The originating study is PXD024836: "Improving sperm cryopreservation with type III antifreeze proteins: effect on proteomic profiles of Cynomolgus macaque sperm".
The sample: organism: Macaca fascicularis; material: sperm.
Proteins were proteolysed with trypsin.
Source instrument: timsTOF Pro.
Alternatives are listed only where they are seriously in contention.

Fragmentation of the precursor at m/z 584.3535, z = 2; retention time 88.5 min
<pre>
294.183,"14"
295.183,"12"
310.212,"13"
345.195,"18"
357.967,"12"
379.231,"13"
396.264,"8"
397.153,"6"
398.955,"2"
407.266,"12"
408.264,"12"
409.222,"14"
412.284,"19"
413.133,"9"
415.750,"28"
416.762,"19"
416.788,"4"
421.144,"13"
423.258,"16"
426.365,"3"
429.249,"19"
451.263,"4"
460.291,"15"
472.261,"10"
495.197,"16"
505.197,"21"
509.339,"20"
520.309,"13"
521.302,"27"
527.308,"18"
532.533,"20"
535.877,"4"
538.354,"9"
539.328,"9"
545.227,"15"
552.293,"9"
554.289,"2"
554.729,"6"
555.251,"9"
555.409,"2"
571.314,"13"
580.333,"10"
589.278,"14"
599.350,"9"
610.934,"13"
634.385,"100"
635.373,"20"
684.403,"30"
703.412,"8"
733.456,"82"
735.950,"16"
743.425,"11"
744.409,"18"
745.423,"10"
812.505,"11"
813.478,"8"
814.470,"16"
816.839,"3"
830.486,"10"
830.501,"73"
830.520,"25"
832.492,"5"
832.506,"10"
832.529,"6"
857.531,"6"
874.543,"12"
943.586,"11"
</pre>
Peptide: [Gln->pyro-Glu]-QILPVLNIFK (0.99)
Molecular formula: C58H94N12O13; Monoisotopic mass: 1166.7063 Da; Intensity explained: 32%; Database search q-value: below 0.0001; Measured neutral mass: 1166.692 Da; Residues the ladder does not order: Q1-I2, F9-K10
Ion assignments:
- y5+, 634.385
- y6+, 733.456
- internal PVLNIF, 684.403
- y4+, 521.302
- y7+, 830.520
- y2+, 294.183
- a3+, 310.212
- b8+, 874.543
- y3+, 407.266
- y8+, 943.586
- y7-NH3+, 813.478